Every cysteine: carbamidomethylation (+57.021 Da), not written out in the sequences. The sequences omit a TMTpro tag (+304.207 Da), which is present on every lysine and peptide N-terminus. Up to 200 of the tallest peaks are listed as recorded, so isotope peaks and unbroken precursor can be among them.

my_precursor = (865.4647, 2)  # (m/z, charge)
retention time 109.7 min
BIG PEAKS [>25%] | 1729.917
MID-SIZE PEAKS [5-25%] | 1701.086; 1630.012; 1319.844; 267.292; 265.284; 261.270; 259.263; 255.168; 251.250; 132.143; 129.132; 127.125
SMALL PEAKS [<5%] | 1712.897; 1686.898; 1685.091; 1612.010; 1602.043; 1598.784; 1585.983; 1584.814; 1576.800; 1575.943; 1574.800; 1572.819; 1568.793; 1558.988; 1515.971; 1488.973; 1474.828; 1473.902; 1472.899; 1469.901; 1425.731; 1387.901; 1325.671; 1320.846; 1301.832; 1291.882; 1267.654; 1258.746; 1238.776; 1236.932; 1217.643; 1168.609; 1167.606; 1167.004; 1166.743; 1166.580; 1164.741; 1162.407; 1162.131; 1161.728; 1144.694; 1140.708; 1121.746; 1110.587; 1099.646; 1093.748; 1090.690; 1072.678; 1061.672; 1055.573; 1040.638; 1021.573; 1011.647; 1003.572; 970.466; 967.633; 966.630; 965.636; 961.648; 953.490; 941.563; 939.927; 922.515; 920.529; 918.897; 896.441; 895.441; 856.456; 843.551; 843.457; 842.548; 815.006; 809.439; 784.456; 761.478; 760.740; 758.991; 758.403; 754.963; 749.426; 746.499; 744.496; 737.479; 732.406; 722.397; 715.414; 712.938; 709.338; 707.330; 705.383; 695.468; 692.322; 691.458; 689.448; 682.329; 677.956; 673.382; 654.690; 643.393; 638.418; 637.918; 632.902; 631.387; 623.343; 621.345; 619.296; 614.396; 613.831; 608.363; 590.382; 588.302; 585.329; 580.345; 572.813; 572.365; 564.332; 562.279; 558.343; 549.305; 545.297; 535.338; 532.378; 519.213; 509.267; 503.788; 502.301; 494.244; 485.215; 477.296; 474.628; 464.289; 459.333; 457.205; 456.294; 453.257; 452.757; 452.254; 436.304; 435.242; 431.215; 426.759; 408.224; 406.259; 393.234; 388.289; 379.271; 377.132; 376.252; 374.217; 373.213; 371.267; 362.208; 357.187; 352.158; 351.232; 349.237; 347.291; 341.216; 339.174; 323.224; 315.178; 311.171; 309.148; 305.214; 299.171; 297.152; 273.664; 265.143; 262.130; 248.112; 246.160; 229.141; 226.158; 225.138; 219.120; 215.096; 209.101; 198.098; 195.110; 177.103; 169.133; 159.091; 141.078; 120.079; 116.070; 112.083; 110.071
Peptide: TGTGTLSVFGMQAR (0.60); something unlisted (0.40)
Peak annotations: imm. F at 120.079; tag reporter at 127.125; tag reporter at 129.132; tag reporter at 132.143; y2 at 246.160; tag ion at 305.214; y3-NH3 at 357.187; b1 at 406.259; y5 at 562.279; b3 at 564.332; b4 at 621.345; y6-NH3 at 692.322; y6 at 709.338; b5 at 722.397; prec-H2O 2+ at 856.456; y8 at 895.441; b7 at 922.515; b8-H2O at 1003.572; b8 at 1021.573; y11 at 1166.580; y12 at 1267.654; prec at 1729.917

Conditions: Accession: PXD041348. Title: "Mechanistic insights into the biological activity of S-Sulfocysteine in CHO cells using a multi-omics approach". The sample under study is from Cricetulus griseus. Proteins were digested with trypsin. Instrument for these spectra: timsTOF Pro.